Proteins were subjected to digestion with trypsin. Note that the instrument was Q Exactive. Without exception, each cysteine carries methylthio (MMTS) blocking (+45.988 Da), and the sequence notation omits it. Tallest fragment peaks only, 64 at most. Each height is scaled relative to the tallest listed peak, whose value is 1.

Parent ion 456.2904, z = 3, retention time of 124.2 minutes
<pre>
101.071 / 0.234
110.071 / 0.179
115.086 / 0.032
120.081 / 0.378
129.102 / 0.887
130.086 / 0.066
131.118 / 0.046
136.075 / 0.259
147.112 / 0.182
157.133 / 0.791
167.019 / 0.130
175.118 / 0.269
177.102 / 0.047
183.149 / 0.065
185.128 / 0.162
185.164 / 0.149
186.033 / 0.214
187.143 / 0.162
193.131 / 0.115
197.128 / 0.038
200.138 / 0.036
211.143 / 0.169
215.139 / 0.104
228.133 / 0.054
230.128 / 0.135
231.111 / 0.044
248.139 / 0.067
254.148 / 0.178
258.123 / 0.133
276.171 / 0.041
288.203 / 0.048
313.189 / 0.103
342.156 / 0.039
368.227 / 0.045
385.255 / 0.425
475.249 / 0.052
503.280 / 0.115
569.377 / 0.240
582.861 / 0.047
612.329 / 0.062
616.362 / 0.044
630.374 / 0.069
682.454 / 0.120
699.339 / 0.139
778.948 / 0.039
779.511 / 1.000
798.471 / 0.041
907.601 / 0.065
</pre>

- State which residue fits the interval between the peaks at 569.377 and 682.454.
  The step is 113.077; leucine or isoleucine (L/I) has residue mass 113.084 and matches it.

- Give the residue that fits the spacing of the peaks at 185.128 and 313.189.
  The separation is 128.061, consistent with glutamine (Q) at residue mass 128.059.

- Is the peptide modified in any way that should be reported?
  No, nothing to report.

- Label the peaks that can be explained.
  m/z 101.071: imm Q
m/z 120.081: imm F
m/z 157.133: a2
m/z 175.118: y1
m/z 183.149: internal PL-CO
m/z 185.128: b2
m/z 193.131: y3++
m/z 211.143: internal PL
m/z 276.171: internal FK
m/z 288.203: y2
m/z 313.189: b3
m/z 368.227: y3-NH3
m/z 385.255: y3
m/z 569.377: y5
m/z 682.454: y6
m/z 779.511: y7
m/z 907.601: y8

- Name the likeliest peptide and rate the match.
  ALQFKPLIAPIR
Confidence in the match: secure, 99%
Competing matches: none in contention

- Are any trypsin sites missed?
  No missed sites.

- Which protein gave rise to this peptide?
  Protein-lysine N-methyltransferase EFM3 (EFM3, P47163), residues 321 to 332.